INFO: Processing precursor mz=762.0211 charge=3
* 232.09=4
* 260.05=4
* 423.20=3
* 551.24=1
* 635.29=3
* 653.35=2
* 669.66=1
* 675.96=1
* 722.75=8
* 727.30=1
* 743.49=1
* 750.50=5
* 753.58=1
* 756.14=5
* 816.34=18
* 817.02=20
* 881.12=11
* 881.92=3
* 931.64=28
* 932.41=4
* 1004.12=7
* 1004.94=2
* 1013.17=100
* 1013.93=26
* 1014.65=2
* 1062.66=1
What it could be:
- C[+57.0215]VYTEPEVAGVGLTEKDC[+57.0215]EK, 0.90
Formula: C96H154N24O36S2 | Share of listed intensity explained: 73% | Cleavages seen: 6 of 19 | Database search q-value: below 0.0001 | Measured neutral mass: 2283.041 Da | Stretches of unproven order: C1-V2, E7-K16, D17-K20
Annotated peaks: 232.09 a2, 260.05 b2, 423.20 b3, 551.24 y4, 635.29 b5-H2O, 653.35 b5, 750.50 b6, 756.14 precursor-H2O^3, 816.34 y15^2, 881.12 y16^2, 931.64 y17^2, 1004.12 y18-H2O^2, 1013.17 y18^2

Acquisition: Organism of origin: Eubacterium limosum. Recorded for this sample: strain: ATCC 8486; genome: CP019962.1; material: cells; treatment: gamma-butyrobetaine as growth substrate; dose: 50 mM; medium: defined anaerobic low salt medium. Peptides were generated by digestion with trypsin. Spectrometer: Orbitrap Fusion. Fragments were measured at unit resolution, so match them within 0.5 m/z.